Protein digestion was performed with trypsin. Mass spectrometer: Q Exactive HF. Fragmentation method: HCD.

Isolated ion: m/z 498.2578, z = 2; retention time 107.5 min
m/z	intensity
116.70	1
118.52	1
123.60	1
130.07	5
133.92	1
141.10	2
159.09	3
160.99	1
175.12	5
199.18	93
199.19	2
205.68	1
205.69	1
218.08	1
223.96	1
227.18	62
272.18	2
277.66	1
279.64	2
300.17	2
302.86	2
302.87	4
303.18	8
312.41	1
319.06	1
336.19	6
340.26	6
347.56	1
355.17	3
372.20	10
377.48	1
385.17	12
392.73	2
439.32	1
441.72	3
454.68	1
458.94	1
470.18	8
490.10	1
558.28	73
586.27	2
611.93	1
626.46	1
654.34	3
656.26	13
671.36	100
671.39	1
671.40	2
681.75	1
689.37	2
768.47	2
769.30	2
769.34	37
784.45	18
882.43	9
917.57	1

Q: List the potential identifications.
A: LLLWS(ph)QR - 99%

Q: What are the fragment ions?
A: imm(W) 159.09; y(1) 175.12; a(2) 199.18; b(2) 227.18; internal LW-CO 272.18; y(4)-H3PO4²⁺ 279.64; internal LW 300.17; y(2) 303.18; y(5)-H3PO4²⁺ 336.19; b(3) 340.26; y(3)-H3PO4 372.20; y(5)²⁺ 385.17; y(6)-H3PO4²⁺ 392.73; y(6)²⁺ 441.72; y(3) 470.18; y(4)-H3PO4 558.28; y(4) 656.26; y(5)-H3PO4 671.36; y(5) 769.34; y(6)-H3PO4 784.45; y(6) 882.43

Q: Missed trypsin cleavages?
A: The peptide contains none.

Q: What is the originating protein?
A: Plectin (PLEC, Q15149), residues 301 to 307.

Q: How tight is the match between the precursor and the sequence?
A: The error is +0.9 ppm, given a calculated m/z of 498.2573.

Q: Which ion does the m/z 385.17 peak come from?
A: The peak at m/z 385.17 is the ion y(5)²⁺, which here means the last 5 residues (LWSQR), charge 2+.